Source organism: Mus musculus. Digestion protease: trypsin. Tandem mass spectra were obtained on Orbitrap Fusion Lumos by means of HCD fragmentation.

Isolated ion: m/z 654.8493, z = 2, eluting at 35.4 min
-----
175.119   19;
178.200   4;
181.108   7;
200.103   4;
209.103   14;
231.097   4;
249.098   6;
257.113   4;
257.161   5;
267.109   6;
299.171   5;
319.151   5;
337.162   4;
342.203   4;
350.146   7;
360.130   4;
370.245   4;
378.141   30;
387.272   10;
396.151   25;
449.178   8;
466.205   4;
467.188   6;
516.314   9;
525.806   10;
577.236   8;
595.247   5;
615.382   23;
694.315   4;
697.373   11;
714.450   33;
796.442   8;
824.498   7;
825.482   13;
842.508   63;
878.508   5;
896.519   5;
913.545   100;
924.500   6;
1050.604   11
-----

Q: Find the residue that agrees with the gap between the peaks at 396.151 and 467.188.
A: The residue matching the gap of 71.037 is alanine (A), residue mass 71.037.

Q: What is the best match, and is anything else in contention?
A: EEHAQVVELVR
ID confidence: secure

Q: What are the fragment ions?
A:
m/z 175.119: y1
m/z 181.108: internal HA-CO
m/z 200.103: internal AQ
m/z 209.103: internal HA
m/z 231.097: a2
m/z 249.098: internal EH-H2O
m/z 257.161: y2-NH3
m/z 267.109: internal EH
m/z 299.171: internal AQV
m/z 337.162: internal HAQ
m/z 342.203: internal VEL
m/z 370.245: y3-NH3
m/z 378.141: b3-H2O
m/z 387.272: y3
m/z 396.151: b3
m/z 449.178: b4-H2O
m/z 466.205: internal EHAQ
m/z 467.188: b4
m/z 516.314: y4
m/z 525.806: y9++
m/z 577.236: b5-H2O
m/z 595.247: b5
m/z 615.382: y5
m/z 694.315: b6
m/z 714.450: y6
m/z 824.498: y7-H2O
m/z 825.482: y7-NH3
m/z 842.508: y7
m/z 896.519: y8-NH3
m/z 913.545: y8
m/z 1050.604: y9

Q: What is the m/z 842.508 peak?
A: m/z 842.508 is labelled y7, which refers to the last 7 residues (QVVELVR), charge 1+.

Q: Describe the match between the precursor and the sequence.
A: The error is +0.5 ppm, given a calculated m/z of 654.8490.

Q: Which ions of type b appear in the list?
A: b3, b4, b5 and b6.

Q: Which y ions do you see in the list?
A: y1, y3, y4, y5, y6, y7, y8 and y9.